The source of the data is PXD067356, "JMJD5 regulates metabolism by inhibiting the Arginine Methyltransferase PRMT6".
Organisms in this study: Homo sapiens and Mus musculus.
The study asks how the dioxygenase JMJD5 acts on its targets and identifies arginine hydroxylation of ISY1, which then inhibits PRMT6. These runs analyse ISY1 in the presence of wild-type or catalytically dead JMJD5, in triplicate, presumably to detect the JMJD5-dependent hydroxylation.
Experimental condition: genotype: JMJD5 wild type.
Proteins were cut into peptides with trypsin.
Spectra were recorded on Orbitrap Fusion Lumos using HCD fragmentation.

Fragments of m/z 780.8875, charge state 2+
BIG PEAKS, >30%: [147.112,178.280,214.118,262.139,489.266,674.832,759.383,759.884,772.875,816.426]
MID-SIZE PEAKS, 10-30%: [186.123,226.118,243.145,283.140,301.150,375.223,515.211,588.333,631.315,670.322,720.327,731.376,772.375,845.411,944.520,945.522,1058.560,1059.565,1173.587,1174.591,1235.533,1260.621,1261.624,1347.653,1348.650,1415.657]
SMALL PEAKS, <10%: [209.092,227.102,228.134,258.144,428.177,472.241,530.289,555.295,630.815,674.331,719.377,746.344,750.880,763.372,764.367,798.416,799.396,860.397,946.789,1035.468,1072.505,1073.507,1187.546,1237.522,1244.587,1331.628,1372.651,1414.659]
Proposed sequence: (carb)-GLSSDNKPMVNLDK [good, 85%]
Chemical formula: C64H109N19O24S
Precursor mass error: -0.6 ppm
Backbone bonds with an ion: 12 of 13
Protein match: SAP domain-containing ribonucleoprotein (SARNP, P82979)
Taxon: Homo sapiens
Measured neutral mass: 1559.760 Da
Stretches of unproven order: G1-L2
Interpreted peaks: 147.112 is y1, 186.123 is a2, 214.118 is b2, 228.134 is internal NL, 243.145 is internal NK, 262.139 is y2, 283.140 is b3-H2O, 301.150 is b3, 375.223 is y3, 472.241 is y4-NH3, 489.266 is y4, 555.295 is internal PMVNL, 588.333 is y5, 630.815 is y11^2+, 670.322 is internal PMVNLD, 674.331 is y12^2+, 719.377 is y6, 772.375 is parent-NH3^2+, 772.875 is parent-NH3^2+ isotope, 798.416 is y7-H2O, 799.396 is y7-NH3, 816.426 is y7, 944.520 is y8, 945.522 is y8 isotope, 1058.560 is y9, 1072.505 is b10, 1073.507 is b10 isotope, 1173.587 is y10, 1174.591 is y10 isotope, 1260.621 is y11, 1347.653 is y12, 1414.659 is b13, 1415.657 is b13 isotope